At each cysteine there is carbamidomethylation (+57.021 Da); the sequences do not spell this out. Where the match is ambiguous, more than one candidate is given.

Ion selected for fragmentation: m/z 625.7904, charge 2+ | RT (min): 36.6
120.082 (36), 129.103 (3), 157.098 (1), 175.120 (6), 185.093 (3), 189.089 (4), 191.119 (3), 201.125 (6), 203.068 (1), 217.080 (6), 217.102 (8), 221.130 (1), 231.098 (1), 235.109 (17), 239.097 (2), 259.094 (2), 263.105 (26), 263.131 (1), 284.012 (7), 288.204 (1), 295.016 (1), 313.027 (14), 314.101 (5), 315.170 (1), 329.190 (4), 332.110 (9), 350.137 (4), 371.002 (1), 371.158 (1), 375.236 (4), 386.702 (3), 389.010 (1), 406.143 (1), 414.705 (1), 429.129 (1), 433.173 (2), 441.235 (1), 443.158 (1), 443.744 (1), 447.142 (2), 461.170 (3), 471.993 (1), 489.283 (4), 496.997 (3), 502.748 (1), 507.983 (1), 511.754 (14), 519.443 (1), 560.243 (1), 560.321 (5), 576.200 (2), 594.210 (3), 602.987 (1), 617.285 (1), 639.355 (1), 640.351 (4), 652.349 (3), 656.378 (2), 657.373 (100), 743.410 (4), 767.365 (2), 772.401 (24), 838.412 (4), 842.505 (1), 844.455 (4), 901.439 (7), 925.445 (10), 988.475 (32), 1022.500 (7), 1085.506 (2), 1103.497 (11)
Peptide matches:
1. FDSEDPANSLR, 99%
Mods: none; Monoisotopic mass: 1249.5575 Da; Explained intensity: 71%; Backbone bonds with an ion: 10 of 10; Neutral mass: 1249.566 Da
Fragment matches: 120.08 (immonium F), 175.12 (y1), 201.13 (internal-SL), 203.07 (internal-DS), 235.11 (a2), 263.11 (b2), 288.20 (y2), 314.10 (internal-DSE-H2O), 315.17 (internal-NSL), 329.19 (y6^2), 332.11 (internal-DSE), 350.14 (b3), 375.24 (y3), 386.70 (y7^2), 447.14 (internal-DSED), 461.17 (b4-H2O), 489.28 (y4), 560.32 (y5), 576.20 (b5-H2O), 594.21 (b5), 617.29 (prec-NH3^2), 639.36 (y6-H2O), 640.35 (y6-NH3), 657.37 (y6), 772.40 (y7), 901.44 (y8), 988.48 (y9), 1085.51 (y10-H2O), 1103.50 (y10)

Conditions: Organism: Homo sapiens. These are HCD spectra.